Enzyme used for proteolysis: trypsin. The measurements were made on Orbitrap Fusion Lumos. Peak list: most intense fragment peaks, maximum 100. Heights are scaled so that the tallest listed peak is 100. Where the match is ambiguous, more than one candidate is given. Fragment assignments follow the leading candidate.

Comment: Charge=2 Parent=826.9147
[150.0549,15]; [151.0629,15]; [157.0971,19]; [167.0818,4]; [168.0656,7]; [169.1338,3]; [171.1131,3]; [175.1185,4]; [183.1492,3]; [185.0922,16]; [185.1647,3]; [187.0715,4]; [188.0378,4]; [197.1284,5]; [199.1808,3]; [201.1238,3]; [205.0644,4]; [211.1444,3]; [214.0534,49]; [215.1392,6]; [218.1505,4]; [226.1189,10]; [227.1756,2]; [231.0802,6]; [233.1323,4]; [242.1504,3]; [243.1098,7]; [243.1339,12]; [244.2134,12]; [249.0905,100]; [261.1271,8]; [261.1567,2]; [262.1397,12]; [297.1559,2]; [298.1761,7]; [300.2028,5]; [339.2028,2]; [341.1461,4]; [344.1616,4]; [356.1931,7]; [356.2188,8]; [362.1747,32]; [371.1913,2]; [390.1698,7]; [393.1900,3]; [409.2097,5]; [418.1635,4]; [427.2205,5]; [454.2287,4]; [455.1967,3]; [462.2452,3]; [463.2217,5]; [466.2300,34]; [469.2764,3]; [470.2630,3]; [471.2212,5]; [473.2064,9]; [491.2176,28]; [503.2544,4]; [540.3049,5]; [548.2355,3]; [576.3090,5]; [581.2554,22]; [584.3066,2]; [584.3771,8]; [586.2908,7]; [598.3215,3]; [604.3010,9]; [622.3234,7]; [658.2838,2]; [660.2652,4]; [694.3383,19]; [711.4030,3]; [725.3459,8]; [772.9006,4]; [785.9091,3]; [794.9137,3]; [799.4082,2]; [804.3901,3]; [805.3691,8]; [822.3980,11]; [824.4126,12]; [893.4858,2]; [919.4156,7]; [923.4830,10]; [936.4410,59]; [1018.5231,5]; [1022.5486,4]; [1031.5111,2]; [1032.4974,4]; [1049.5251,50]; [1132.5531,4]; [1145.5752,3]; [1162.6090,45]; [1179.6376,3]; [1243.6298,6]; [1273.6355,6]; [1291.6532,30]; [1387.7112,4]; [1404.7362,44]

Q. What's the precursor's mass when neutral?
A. Computed: 1651.815 Da. Method: (m/z − 1.00728) × 2.

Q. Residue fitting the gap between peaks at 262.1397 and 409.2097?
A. Peak-to-peak difference 147.0700; matches phenylalanine (F), residue mass 147.0684.

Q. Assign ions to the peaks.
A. 262.1397 (y2), 409.2097 (y3), 466.2300 (y4), 581.2554 (y5), 694.3383 (y6), 822.3980 (y7), 936.4410 (y8), 1049.5251 (y9), 1162.6090 (y10), 1291.6532 (y11), 1404.7362 (y12), 249.0905 (b2), 362.1747 (b3), 491.2176 (b4), 604.3010 (b5), 804.3901 (y7-H2O), 805.3691 (y7-NH3), 919.4156 (y8-NH3), 1031.5111 (y9-H2O), 1032.4974 (y9-NH3), 1145.5752 (y10-NH3), 1273.6355 (y11-H2O), 1387.7112 (y12-NH3), 185.0922 (b2-CH4SO), 231.0802 (b2-H2O), 298.1761 (b3-CH4SO), 344.1616 (b3-H2O), 427.2205 (b4-CH4SO), 473.2064 (b4-H2O), 540.3049 (b5-CH4SO), 586.2908 (b5-H2O), 463.2217 (a4), 576.3090 (a5), 794.9137 (precursor-CH4SO(2+)), 199.1808 (int. LI-CO), 215.1392 (int. LE-CO), 227.1756 (int. LI), 233.1323 (int. M[Oxidation]L-CO), 242.1504 (int. QL), 243.1098 (int. NQ), 243.1339 (int. LE), 261.1271 (int. M[Oxidation]L), 356.1931 (int. INQ), 356.2188 (int. LEL), 390.1698 (int. M[Oxidation]LE), 469.2764 (int. LINQ), 470.2630 (int. ELIN), 471.2212 (int. NQLD), 503.2544 (int. M[Oxidation]LEL)

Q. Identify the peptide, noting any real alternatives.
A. TM[Oxidation]LELINQLDGFDK
Reliability: 99%
Close rivals: n/a

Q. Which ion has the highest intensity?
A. m/z 249.0905 = b2; the first 2 residues (TM), charge 1+.